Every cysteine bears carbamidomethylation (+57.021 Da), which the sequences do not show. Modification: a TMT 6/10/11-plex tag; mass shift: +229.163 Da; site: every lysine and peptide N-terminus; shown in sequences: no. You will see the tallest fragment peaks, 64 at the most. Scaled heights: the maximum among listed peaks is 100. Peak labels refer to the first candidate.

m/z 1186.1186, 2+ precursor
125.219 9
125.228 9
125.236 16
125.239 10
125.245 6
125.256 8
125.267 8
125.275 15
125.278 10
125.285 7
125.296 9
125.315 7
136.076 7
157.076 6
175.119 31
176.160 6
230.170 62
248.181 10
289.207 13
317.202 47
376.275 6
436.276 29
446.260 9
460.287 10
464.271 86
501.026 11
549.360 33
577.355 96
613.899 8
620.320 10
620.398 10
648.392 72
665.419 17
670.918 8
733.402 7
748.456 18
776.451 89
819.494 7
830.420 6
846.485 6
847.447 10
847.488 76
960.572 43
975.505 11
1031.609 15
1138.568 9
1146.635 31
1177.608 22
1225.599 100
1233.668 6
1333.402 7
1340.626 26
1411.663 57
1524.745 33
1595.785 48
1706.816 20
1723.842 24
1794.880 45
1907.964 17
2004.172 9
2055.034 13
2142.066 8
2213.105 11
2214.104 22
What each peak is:
mz,ion
136.076,immonium Y
175.119,y1
230.170,whole tag
289.207,a1
317.202,b1
436.276,a2
446.260,b2-H2O
460.287,y4
464.271,b2
549.360,a3
577.355,b3
620.320,y5
620.398,a4
648.392,b4
733.402,y6
748.456,a5
776.451,b5
819.494,a6
830.420,y7-NH3
847.447,y7
847.488,b6
960.572,b7
975.505,y8
1031.609,b8
1138.568,y9
1146.635,b9
1177.608,p-NH3^2
1225.599,y10
1233.668,b10
1340.626,y11
1411.663,y12
1524.745,y13
1595.785,y14
1706.816,y15-NH3
1723.842,y15
1794.880,y16
1907.964,y17
2055.034,y18
Assignment: SFLAQAIADSYQNLCSVVR
Estimated confidence: 0.99
Modifications: only the fixed ones | Chemical formula: C101[13C]4H168N27[15N]O32S | Monoisotopic mass: 2370.2205 Da | Precursor mass error: +0.9 ppm | Cleavages seen: 16 of 18 | Neutral mass: 2370.223 Da

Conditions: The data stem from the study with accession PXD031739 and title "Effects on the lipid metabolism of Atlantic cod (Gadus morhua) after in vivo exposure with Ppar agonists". Species: Gadus morhua. The sample: material: liver. Protease for the digest: trypsin. Instrument: Q Exactive; fragmentation: HCD.